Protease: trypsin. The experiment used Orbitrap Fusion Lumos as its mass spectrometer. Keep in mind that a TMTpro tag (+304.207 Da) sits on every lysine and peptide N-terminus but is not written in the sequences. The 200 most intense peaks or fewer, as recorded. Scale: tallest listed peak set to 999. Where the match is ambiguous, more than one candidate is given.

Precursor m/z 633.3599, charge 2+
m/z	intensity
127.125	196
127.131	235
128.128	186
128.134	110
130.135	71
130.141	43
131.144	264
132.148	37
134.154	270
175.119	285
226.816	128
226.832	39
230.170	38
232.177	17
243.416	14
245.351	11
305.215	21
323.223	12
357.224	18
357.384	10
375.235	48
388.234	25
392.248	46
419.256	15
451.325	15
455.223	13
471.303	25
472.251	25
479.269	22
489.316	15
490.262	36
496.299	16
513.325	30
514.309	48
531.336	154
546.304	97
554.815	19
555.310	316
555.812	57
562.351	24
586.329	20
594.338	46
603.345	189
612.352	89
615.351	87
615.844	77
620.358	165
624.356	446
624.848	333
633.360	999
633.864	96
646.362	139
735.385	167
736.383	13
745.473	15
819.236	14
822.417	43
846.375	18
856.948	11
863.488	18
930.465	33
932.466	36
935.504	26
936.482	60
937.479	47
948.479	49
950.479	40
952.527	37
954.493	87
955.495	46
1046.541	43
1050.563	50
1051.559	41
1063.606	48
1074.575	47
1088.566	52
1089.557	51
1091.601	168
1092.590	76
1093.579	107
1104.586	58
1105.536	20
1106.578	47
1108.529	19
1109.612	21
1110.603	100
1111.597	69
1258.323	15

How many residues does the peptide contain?
Its length is 8 residues.

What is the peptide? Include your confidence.
SIDDSLRR, probability 95%

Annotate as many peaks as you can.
{"127.13": "reporter ion", "127.13": "reporter ion", "128.13": "reporter ion", "128.13": "reporter ion", "130.14": "reporter ion", "130.14": "reporter ion", "131.14": "reporter ion", "132.15": "reporter ion", "134.15": "reporter ion", "175.12": "y1", "305.22": "whole tag", "357.22": "internal SLR", "392.25": "b1", "472.25": "internal DSLR", "513.33": "y4-H2O", "514.31": "y4-NH3", "531.34": "y4", "546.30": "b7++", "620.36": "b3", "624.36": "prec-H2O++", "624.85": "prec-NH3++", "633.36": "prec++", "633.86": "prec++ isotope", "646.36": "y5", "735.39": "b4", "736.38": "b4 isotope", "822.42": "b5", "935.50": "b6", "1063.61": "a7", "1074.58": "b7-NH3", "1091.60": "b7"}

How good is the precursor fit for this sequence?
Calc. m/z 633.3603, error -0.6 ppm.

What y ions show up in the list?
y1, y4 and y5.

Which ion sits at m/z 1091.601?
The peak at m/z 1091.601 is the ion b7, which here means the first 7 residues (SIDDSLR), charge 1+.

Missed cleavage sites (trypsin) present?
Yes; the enzyme missed 1, after R7.